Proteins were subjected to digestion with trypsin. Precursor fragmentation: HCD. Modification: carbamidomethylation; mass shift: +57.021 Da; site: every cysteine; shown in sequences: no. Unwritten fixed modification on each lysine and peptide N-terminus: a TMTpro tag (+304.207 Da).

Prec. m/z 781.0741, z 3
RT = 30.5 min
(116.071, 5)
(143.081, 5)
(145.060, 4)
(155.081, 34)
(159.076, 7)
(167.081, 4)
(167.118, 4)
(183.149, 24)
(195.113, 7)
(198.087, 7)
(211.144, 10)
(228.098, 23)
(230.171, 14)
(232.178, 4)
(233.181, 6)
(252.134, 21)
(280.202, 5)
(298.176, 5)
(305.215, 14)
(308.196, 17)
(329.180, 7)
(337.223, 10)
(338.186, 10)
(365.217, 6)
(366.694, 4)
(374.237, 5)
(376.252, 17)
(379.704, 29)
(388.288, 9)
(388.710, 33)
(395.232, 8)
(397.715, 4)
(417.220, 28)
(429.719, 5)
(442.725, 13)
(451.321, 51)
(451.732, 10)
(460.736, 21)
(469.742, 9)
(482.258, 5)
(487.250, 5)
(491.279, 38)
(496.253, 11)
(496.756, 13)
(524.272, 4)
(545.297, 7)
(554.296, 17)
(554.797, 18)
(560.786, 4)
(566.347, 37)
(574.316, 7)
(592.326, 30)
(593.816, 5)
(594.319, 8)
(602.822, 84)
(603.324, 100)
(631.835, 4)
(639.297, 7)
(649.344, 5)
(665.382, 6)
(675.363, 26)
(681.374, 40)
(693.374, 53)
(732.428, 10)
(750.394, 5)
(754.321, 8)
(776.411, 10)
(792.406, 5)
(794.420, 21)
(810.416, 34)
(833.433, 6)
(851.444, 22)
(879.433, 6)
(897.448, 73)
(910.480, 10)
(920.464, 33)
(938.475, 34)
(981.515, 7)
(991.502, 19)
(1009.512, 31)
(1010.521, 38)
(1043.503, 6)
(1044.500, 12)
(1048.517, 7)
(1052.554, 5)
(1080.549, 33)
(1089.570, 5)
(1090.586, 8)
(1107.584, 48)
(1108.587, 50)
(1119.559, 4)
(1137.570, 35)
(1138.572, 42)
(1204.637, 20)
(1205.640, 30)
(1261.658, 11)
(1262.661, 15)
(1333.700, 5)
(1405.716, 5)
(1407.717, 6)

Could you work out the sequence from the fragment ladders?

Precursor at m/z 781.0741 and 3+, hence neutral mass 2340.200 Da.

y ladder (C-terminus first), start = water + proton (19.018):
y1 451.321: +432.303 = K(+304.21)
y2 566.347: +115.026 = D
y3 681.374: +115.027 = D
y4 810.416: +129.042 = E
y5 897.448: +87.032 = S
y7 1107.584: +210.136 = a gap consistent with L/I + P
y8 1204.637: +97.053 = P
y9 1261.658: +57.021 = G
MH+ minus the last y ion: 1079.55 = residues not identified by this step

From the N-terminus, the b series, with one proton (1.007) as its origin:
b1 376.252: +375.245 = A with the terminal +304.21
b2 491.279: +115.027 = D
b3 592.326: +101.047 = T
b4 693.374: +101.048 = T
b5 794.420: +101.046 = T
b6 851.444: +57.024 = G
b7 938.475: +87.031 = S
b8 1009.512: +71.037 = A
b9 1080.549: +71.037 = A
b10 1137.570: +57.021 = G

Result: ADTTTGSAAGP[210.136 Da]SEDDK, incomplete where a mass is shown.

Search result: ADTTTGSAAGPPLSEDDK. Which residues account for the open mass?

The gap of 210.136 is PL, calculated 210.137.
Its calculated mass is 2340.194 Da, and the precursor gives 2340.200.

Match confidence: 99%
Labelled peaks: AA internal (143.081) | GS internal (145.060) | GP internal (155.081) | TG internal (159.076) | PP-CO internal (167.118) | PL-CO internal (183.149) | PP internal (195.113) | PL internal (211.144) | GPP internal (252.134) | PLS internal (298.176) | whole tag (305.215) | PPL internal (308.196) | GPPL internal (365.217) | b1+ (376.252) | PPLS internal (395.232) | y1+ (451.321) | b2+ (491.279) | PPLSE internal (524.272) | y7++ (554.296) | y7++ 13C (554.797) | y2+ (566.347) | b3-H2O+ (574.316) | b3+ (592.326) | y8-H2O++ (593.816) | y8++ (602.822) | y8++ 13C (603.324) | PPLSED internal (639.297) | a4+ (665.382) | b4-H2O+ (675.363) | y3+ (681.374) | b4+ (693.374) | b5-H2O+ (776.411) | y4-H2O+ (792.406) | b5+ (794.420) | y4+ (810.416) | b6-H2O+ (833.433) | b6+ (851.444) | y5-H2O+ (879.433) | y5+ (897.448) | a7+ (910.480) | b7-H2O+ (920.464) | b7+ (938.475) | a8+ (981.515) | b8-H2O+ (991.502) | b8+ (1009.512) | b8+ 13C (1010.521) | a9+ (1052.554) | b9+ (1080.549) | y7-H2O+ (1089.570) | y7+ (1107.584) | y7+ 13C (1108.587) | b10-H2O+ (1119.559) | b10+ (1137.570) | b10+ 13C (1138.572) | y8+ (1204.637) | y8+ 13C (1205.640) | y9+ (1261.658) | y9+ 13C (1262.661)